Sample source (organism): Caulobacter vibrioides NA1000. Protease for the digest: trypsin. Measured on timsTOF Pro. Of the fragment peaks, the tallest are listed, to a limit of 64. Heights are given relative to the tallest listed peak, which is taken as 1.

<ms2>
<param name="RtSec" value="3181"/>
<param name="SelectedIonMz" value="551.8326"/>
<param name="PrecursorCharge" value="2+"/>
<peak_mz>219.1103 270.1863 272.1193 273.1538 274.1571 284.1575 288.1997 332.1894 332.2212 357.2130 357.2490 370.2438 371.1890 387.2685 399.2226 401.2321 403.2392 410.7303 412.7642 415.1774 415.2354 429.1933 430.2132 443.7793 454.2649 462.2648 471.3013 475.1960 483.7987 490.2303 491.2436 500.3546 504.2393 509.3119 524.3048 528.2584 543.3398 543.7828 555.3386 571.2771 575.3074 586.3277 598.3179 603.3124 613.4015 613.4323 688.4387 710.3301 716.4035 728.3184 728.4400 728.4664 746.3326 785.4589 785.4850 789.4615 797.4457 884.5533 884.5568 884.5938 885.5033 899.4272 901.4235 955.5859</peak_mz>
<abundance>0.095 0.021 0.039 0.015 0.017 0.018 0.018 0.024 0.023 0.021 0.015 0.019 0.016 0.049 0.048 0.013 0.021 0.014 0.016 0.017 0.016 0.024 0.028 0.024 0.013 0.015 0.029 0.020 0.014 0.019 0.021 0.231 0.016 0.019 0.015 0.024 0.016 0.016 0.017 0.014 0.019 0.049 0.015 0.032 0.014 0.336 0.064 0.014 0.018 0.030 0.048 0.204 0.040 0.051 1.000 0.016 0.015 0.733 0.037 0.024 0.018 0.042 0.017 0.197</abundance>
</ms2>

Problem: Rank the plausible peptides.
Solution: FAVGDILVLR - near certain, 99%

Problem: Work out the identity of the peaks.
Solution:
m/z 219.1103: b2
m/z 288.1997: y2
m/z 370.2438: y3-NH3
m/z 387.2685: y3
m/z 399.2226: internal GDIL
m/z 490.2303: b5
m/z 500.3546: y4
m/z 603.3124: b6
m/z 613.4323: y5
m/z 716.4035: b7
m/z 728.4664: y6
m/z 785.4850: y7
m/z 797.4457: b8-H2O
m/z 884.5568: y8
m/z 955.5859: y9

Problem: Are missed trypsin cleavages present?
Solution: Count: 0.

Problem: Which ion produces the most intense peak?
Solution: The annotation at m/z 785.4850 is y7, which stands for the last 7 residues (GDILVLR), charge 1+.